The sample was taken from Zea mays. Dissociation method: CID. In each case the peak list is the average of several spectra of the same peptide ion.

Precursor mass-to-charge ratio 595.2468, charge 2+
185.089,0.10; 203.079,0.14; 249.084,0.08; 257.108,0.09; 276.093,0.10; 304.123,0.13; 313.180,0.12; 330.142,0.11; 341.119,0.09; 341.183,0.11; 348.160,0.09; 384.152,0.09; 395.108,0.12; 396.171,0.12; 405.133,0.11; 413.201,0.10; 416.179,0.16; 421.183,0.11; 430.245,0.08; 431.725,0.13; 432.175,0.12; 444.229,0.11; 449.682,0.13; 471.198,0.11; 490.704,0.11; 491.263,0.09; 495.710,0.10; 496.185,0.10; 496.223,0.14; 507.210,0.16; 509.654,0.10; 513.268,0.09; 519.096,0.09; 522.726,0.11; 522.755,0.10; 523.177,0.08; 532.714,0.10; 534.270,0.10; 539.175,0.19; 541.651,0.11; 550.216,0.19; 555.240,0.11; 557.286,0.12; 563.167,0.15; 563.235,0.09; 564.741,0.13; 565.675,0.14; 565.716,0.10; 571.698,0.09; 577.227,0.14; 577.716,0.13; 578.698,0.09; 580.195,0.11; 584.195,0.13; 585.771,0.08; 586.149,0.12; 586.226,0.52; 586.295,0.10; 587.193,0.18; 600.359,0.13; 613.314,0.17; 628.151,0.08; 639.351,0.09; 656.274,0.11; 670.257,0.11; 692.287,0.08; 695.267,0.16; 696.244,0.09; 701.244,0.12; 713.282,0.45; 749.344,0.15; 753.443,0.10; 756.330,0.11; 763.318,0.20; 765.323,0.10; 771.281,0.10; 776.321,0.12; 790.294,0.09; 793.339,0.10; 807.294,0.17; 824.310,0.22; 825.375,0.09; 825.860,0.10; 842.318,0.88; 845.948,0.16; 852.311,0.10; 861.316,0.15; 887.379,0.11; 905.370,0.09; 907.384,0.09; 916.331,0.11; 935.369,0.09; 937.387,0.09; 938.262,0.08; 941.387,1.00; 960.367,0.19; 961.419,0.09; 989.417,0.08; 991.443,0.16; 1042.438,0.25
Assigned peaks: 185.09 (b2-CH4SO), 249.08 (b2), 330.14 (b3-H2O), 348.16 (b3), 413.20 (b4-CH4SO), 421.18 (y3), 471.20 (y7++), 550.22 (y4), 563.24 (precursor-CH4SO++), 586.23 (precursor-H2O++), 695.27 (y5-H2O), 696.24 (y5-NH3), 713.28 (y5), 824.31 (y6-H2O), 842.32 (y6), 941.39 (y7), 1042.44 (y8)
Possible identities: {"M[+15.9949]TVEYENC[+57.0215]K": "confident, 99%"}
PTMs: oxidation on M1 and carbamidomethylation on C8 | Elemental formula: C48H76N12O19S2 | Matched intensity: 32% | Bonds covered: 6 of 8 | Order not shown by the fragments: N7-K9